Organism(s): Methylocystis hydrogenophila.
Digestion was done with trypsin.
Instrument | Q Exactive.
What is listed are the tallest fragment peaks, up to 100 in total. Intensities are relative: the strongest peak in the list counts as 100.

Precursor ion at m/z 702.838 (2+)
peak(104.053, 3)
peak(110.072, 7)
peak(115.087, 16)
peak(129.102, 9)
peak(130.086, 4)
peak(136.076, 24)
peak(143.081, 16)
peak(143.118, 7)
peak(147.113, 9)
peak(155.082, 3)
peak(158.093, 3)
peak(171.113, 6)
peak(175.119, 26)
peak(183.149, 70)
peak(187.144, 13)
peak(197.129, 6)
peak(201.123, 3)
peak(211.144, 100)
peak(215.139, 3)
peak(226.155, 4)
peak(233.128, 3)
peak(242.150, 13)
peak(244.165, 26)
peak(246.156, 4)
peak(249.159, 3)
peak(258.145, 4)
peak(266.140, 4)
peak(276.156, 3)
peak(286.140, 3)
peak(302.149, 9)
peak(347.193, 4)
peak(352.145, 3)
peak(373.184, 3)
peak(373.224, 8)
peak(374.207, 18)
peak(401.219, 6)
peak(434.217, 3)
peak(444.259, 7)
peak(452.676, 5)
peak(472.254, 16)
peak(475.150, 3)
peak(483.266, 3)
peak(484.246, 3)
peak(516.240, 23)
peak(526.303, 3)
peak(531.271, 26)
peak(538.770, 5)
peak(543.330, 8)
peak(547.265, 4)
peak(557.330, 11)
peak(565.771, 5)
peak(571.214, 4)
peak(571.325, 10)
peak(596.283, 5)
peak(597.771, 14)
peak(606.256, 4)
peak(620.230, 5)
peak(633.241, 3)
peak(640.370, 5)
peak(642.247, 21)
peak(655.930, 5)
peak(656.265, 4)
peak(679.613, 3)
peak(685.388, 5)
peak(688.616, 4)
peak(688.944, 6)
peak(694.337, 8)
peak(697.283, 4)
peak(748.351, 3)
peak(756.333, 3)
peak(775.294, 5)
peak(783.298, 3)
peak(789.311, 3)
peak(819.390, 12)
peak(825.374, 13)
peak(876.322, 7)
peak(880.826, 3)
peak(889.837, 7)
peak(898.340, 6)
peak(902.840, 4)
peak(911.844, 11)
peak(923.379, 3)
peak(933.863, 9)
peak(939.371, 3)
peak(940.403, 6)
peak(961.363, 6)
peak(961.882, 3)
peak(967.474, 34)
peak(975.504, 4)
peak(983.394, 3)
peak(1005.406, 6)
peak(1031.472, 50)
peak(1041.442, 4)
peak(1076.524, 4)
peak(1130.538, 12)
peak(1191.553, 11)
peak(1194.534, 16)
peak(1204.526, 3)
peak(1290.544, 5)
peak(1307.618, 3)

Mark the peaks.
{"y1 +K": 147.11, "y2 +E": 276.16, "y3 +A": 347.19, "y5 +PL": 557.33, "y7 +DM[Oxidation]": 819.39, "y9 +PD": 1031.47, "y9^2": 516.24, "y10 +Y": 1194.53, "y10^2": 597.77, "y11 +L": 1307.62, "b2 +PL": 211.14, "b3 +Y": 374.21, "y1-H2O": 129.10, "y1-NH3": 130.09, "y2-H2O": 258.15, "y6-CH4SO": 640.37, "y9-CH4SO": 967.47, "y10-CH4SO": 1130.54, "y10-CH4SO^2": 565.77, "a2": 183.15, "internal PDDM[Oxidation]": 475.15, "M immonium": 104.05, "Y immonium": 136.08}

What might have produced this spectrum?
PLYPDDM[Oxidation]PLAEK
Confidence in the match: 98%
Other candidates: none found